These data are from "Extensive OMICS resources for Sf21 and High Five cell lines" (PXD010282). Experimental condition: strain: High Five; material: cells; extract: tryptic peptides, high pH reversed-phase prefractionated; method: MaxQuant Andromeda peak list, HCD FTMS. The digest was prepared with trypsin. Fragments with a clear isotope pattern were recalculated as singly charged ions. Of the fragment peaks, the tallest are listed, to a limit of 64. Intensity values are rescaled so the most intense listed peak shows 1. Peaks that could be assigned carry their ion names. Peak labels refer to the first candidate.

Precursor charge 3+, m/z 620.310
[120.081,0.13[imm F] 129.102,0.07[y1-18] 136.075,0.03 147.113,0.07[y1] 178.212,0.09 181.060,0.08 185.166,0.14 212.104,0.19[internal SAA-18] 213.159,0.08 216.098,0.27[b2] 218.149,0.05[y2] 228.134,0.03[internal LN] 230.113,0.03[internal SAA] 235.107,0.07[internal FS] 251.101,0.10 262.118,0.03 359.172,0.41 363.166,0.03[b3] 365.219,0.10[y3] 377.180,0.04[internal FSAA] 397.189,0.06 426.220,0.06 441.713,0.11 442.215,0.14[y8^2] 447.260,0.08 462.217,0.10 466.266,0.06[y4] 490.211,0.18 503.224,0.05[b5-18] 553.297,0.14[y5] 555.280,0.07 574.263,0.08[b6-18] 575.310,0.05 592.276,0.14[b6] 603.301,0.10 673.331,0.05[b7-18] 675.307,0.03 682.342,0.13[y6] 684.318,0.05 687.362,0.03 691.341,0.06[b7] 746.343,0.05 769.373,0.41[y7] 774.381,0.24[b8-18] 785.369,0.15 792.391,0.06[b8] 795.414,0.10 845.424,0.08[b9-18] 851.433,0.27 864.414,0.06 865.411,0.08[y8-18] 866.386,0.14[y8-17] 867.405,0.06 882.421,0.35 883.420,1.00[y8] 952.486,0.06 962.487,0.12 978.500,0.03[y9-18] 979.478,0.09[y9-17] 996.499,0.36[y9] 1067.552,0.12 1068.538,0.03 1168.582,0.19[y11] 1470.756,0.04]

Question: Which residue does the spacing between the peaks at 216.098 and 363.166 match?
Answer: Observed difference: 147.068. Matching residue: phenylalanine (F). Residue mass: 147.068.

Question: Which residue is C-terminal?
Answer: Lysine, i.e. K.

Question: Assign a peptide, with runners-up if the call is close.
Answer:
- SQFSAAVTALNSESTFAK (near certain)

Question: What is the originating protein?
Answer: Citrate synthase (LOC113496076, A0A7E5VS57, Trichoplusia ni), residues 168 to 185.

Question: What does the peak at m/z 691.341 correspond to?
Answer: The peak at m/z 691.341 is assigned to b7, which represents the first 7 residues (SQFSAAV), charge 1+.

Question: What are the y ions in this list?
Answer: y1, y2, y3, y4, y5, y6, y7, y8, y9 and y11.

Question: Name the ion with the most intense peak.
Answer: m/z: 883.420 | Ion: y8 | Description: the last 8 residues (NSESTFAK), charge 1+